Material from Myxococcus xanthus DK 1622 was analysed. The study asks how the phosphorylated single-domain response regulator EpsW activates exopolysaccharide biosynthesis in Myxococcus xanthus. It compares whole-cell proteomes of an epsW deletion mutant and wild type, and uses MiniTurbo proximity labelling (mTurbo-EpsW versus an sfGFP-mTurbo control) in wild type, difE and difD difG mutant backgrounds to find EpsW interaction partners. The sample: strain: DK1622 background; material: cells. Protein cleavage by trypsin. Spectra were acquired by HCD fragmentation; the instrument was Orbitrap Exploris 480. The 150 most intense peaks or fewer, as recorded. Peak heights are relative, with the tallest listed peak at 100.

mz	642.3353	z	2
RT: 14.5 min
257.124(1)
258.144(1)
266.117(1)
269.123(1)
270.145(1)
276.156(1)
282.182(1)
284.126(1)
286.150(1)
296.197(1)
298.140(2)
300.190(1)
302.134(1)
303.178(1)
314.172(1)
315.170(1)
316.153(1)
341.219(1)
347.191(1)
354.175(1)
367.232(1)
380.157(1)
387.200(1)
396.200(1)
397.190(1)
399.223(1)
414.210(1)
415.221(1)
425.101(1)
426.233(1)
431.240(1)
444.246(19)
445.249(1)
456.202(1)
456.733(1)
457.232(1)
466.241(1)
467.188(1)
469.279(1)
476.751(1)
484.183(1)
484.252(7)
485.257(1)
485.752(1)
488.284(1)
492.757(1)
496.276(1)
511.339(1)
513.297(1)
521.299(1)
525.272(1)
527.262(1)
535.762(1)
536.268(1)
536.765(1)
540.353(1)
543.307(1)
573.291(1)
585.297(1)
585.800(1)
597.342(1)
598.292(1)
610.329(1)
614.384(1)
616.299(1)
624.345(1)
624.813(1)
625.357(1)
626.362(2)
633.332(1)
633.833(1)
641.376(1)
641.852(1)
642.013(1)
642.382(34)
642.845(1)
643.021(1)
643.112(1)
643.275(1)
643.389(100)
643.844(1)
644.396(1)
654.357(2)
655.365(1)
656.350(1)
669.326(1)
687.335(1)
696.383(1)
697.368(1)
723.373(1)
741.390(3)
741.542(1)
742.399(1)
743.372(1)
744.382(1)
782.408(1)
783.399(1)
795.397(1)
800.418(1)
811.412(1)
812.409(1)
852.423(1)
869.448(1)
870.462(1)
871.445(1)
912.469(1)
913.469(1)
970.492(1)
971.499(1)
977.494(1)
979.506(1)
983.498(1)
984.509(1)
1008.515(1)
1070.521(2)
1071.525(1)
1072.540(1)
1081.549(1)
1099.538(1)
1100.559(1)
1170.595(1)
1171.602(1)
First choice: LAETQSGLPPDR
Reliability: 99%
Mods: none; Chemical formula: C54H90N16O20; Monoisotopic mass: 1282.6517 Da; Cleavages seen: 9 of 11; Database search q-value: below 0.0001; Protein: HTH-type transcriptional regulator (MXAN_3679, Q1D657); Protein's organism: Myxococcus xanthus; Stretches of unproven order: P10-R12
Ion assignments:
258.144: SGL internal
284.126: AET-H2O internal
302.134: AET internal
314.172: b3
387.200: y3
415.221: b4
466.241: y4-H2O
476.751: y9-H2O^2
484.252: y4
485.257: y4 iso1
485.752: y9^2
525.272: b5-H2O
597.342: y5
633.332: p-H2O^2
633.833: p-H2O^2 iso1
654.357: y6
655.365: y6 iso1
669.326: b7-H2O
687.335: b7
723.373: y7-H2O
741.390: y7
742.399: y7 iso1
782.408: b8-H2O
783.399: b8-NH3
800.418: b8
852.423: y8-NH3
869.448: y8
970.492: y9
971.499: y9 iso1
977.494: b10-NH3
1081.549: y10-H2O
1099.538: y10
1170.595: y11
1171.602: y11 iso1